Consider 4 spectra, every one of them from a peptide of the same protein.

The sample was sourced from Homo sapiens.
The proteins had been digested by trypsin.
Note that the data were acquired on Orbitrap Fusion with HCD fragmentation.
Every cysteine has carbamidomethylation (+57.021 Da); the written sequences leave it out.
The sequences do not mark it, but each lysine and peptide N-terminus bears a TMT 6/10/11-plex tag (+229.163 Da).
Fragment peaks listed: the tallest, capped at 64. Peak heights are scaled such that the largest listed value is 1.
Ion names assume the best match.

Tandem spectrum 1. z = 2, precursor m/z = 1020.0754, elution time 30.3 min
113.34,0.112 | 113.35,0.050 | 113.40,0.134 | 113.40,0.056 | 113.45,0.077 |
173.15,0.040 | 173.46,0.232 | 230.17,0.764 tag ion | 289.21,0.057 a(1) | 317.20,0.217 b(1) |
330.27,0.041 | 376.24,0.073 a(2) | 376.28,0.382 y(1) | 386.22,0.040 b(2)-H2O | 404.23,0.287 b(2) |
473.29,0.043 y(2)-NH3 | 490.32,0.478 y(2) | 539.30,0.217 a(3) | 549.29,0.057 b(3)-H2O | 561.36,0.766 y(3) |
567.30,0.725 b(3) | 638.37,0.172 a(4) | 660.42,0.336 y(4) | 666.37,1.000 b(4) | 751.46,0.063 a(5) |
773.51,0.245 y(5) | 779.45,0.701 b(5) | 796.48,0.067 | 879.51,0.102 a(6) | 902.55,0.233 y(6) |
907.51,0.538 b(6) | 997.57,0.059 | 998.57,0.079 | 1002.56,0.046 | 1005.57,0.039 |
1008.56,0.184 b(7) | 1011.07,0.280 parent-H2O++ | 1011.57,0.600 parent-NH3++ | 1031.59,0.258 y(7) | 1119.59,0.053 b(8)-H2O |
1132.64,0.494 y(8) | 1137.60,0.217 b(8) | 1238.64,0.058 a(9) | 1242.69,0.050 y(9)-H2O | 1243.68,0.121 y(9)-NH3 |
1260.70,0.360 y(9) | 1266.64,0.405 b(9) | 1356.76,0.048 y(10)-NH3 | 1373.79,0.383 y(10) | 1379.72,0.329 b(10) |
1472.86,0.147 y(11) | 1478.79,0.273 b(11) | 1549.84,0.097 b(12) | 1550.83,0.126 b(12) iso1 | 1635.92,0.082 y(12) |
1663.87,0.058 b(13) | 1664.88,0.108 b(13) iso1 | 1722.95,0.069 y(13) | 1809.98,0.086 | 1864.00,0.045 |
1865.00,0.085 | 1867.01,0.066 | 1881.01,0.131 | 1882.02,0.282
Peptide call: SSYVLQTEELVANK
Confidence: 99%
Competing matches: none in contention

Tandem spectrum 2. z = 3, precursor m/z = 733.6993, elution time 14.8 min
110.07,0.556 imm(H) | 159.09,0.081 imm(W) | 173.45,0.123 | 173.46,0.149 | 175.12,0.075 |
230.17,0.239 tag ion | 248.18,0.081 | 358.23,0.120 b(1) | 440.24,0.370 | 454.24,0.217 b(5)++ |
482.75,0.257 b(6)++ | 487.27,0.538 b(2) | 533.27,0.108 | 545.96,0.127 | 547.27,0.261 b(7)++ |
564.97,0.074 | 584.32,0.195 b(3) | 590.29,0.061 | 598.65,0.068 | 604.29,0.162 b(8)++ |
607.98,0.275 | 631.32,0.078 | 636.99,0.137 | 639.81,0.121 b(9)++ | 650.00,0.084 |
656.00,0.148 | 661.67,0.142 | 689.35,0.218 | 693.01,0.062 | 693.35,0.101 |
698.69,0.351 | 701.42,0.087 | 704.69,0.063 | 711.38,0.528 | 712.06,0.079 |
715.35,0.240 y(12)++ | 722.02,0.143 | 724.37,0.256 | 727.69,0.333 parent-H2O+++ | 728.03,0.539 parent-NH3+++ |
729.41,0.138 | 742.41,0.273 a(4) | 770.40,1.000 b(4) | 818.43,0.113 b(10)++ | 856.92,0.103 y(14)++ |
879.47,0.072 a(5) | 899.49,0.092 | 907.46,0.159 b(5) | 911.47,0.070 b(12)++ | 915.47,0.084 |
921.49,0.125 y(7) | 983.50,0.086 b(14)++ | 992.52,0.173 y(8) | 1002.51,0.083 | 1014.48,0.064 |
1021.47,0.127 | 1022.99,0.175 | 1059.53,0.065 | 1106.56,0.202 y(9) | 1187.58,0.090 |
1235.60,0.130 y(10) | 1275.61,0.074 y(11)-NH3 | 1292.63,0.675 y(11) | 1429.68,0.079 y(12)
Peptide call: QEPWHGENAKGESGQS
Confidence: 99%
Competing matches: none in contention

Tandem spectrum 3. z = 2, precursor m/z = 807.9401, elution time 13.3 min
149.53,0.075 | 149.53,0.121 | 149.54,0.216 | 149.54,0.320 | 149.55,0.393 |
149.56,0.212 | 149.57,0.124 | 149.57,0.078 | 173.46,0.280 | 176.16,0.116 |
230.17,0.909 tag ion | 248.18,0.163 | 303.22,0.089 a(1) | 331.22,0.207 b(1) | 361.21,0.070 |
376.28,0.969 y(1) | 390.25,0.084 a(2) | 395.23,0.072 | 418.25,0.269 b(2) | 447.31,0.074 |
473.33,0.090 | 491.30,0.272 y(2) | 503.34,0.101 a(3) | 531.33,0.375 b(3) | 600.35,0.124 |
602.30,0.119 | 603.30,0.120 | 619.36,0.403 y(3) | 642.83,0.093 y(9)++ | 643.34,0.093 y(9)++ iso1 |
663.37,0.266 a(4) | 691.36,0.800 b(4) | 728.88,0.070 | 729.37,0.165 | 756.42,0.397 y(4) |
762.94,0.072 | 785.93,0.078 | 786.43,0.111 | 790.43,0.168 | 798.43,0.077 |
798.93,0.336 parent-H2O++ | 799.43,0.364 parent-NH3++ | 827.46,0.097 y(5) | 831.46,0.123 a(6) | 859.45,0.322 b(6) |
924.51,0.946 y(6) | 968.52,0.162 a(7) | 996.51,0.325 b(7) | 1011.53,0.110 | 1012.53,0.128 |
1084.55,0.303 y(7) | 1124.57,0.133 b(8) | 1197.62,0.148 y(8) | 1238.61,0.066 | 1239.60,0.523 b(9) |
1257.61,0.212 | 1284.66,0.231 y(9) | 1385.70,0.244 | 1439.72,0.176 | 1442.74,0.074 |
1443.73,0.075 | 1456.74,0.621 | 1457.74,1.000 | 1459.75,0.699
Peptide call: TSLCPAHQDK
Confidence: 99%
Competing matches: none in contention

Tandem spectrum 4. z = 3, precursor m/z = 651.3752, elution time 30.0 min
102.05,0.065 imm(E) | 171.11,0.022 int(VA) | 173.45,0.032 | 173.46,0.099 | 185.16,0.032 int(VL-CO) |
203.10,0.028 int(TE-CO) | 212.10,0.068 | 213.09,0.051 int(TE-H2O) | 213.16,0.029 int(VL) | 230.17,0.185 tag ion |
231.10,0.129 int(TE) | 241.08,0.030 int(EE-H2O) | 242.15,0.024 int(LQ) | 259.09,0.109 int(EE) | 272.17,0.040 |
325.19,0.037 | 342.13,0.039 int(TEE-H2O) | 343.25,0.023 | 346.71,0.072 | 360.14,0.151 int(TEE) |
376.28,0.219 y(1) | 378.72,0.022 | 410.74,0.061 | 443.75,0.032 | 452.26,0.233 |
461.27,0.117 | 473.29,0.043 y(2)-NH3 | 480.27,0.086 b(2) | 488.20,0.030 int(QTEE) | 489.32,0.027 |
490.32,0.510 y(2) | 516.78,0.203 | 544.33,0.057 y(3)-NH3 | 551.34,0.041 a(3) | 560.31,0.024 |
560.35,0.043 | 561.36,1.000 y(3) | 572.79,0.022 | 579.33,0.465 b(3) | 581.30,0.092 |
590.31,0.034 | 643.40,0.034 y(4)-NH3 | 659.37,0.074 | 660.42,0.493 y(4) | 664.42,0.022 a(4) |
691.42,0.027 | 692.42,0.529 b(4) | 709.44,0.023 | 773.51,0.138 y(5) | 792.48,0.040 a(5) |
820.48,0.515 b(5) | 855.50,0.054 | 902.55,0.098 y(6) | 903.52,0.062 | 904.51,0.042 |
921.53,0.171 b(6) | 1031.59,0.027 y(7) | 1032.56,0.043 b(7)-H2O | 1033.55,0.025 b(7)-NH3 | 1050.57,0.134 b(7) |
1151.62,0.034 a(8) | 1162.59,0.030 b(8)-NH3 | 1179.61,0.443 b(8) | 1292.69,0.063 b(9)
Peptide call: SYVLQTEELVANK
Confidence: 99%
Competing matches: none in contention

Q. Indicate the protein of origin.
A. Semenogelin-1 (SEMG1, P04279).

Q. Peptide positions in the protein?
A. SSYVLQTEELVANK (192-205), SYVLQTEELVANK (193-205), TSLCPAHQDK (236-245), QEPWHGENAKGESGQS (395-410).

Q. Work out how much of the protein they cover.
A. Coverage = 40/462 residues = 9%.